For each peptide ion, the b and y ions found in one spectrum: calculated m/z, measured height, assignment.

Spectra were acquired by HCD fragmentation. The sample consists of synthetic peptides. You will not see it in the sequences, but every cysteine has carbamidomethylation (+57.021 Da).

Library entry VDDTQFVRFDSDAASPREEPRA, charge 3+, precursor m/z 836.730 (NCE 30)
215.103  28 = b_2; 330.130  26 = b_3;
343.209  1000 = y_3; 427.728  34 = y_7^2;
431.177  26 = b_4; 471.244  15 = y_8^2;
472.251  40 = y_4; 506.762  63 = y_9^2;
542.281  932 = y_10^2; 559.236  10 = b_5;
601.294  22 = y_5; 643.310  278 = y_12^2;
700.824  20 = y_13^2; 706.304  17 = b_6;
748.836  16 = b_13^2; 774.358  40 = y_14^2;
784.355  15 = b_14^2; 961.474  15 = b_8;
1018.969  34 = b_18^2; 1083.490  562 = b_19^2;
1223.569  84 = b_10; 1425.628  171 = b_12

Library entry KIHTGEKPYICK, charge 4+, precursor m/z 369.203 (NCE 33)
147.113  174 = y_1; 190.126  23 = b_3^2;
242.186  16 = b_2; 269.161  21 = b_5^2;
307.143  1000 = y_2; 333.682  9 = b_6^2;
340.675  285 = y_5^2; 352.194  46 = b_9^3;
379.245  55 = b_3; 404.723  58 = y_6^2;
411.541  112 = y_10^3; 420.228  392 = y_3;
443.232  121 = b_11^3; 446.256  10 = b_8^2;
449.236  18 = y_11^3; 469.244  11 = y_7^2;
497.755  120 = y_8^2; 548.279  116 = y_9^2;
583.291  284 = y_4; 616.808  18 = y_10^2;
666.357  40 = b_6; 680.344  526 = y_5;
794.452  11 = b_7; 808.439  49 = y_6;
994.503  19 = y_8

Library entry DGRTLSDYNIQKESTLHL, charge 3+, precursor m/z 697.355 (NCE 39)
132.102  60 = y_1; 173.056  19 = b_2;
242.150  40 = y_4^2; 269.161  645 = y_2;
329.157  84 = b_3; 350.187  17 = y_6^2;
373.177  37 = b_7^2; 382.245  44 = y_3;
414.235  37 = y_7^2; 430.204  52 = b_4;
454.709  19 = b_8^2; 483.293  22 = y_4;
543.289  83 = b_5; 568.273  56 = b_10^2;
570.325  75 = y_5; 630.321  216 = b_6;
673.359  78 = y_11^2; 699.367  72 = y_6;
745.348  1000 = b_7; 760.871  35 = b_13^2;
827.462  64 = y_7; 908.411  207 = b_8;
955.521  20 = y_8; 1022.454  461 = b_9;
1068.605  22 = y_9; 1135.538  75 = b_10;
1263.596  85 = b_11

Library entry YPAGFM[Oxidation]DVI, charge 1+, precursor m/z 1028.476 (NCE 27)
261.123  173 = b_2; 332.160  84 = b_3;
389.182  162 = b_4; 536.250  364 = b_5;
640.301  76 = y_5; 683.286  354 = b_6;
798.313  1000 = b_7; 865.412  514 = y_8;
897.381  943 = b_8

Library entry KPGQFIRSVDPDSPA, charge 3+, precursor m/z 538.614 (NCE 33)
187.108  1000 = y_2; 226.155  60 = b_2;
274.140  85 = y_3; 507.298  32 = b_9^2;
564.812  640 = b_10^2; 613.338  44 = b_11^2;
670.852  442 = b_12^2; 714.367  501 = b_13^2;
1128.616  34 = b_10

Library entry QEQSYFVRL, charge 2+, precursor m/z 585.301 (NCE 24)
132.102  27 = y_1; 258.108  272 = b_2;
288.203  428 = y_2; 349.205  9 = y_5^2;
386.167  100 = b_3; 387.271  326 = y_3;
392.721  5 = y_6^2; 456.751  131 = y_7^2;
473.199  32 = b_4; 519.754  150 = b_8^2;
521.272  17 = y_8^2; 534.340  1000 = y_4;
636.262  21 = b_5; 697.403  449 = y_5;
783.331  13 = b_6; 784.435  692 = y_6;
882.399  13 = b_7; 912.494  477 = y_7;
1041.536  53 = y_8